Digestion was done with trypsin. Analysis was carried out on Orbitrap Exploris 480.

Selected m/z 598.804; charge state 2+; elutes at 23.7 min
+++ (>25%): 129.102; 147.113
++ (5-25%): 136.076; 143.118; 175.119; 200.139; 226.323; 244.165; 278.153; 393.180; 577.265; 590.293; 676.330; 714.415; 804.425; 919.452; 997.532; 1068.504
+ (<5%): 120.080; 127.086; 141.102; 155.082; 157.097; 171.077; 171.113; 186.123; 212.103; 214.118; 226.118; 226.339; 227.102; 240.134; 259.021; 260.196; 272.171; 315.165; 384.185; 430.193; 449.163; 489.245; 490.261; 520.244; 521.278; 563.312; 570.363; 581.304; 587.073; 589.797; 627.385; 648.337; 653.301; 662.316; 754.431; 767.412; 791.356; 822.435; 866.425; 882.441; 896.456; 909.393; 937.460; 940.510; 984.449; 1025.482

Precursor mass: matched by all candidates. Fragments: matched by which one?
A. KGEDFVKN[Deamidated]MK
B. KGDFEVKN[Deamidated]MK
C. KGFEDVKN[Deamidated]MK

A, KGEDFVKN[Deamidated]MK. Matched ions (b and y): 14 for A, 11 for B and 10 for C.

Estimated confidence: very strong
Annotation:
ion	m/z
imm F	120.080
y(1)-H2O	129.102
y(1)	147.113
b(2)	186.123
y(2)	278.153
b(3)	315.165
y(3)	393.180
b(4)	430.193
GEDF internal	449.163
y(4)	521.278
b(5)	577.265
precursor-H2O^2	589.797
precursor-NH3^2	590.293
a(6)	648.337
b(6)	676.330
y(6)	767.412
b(7)	804.425
y(7)	882.441
b(8)	919.452
y(9)	1068.504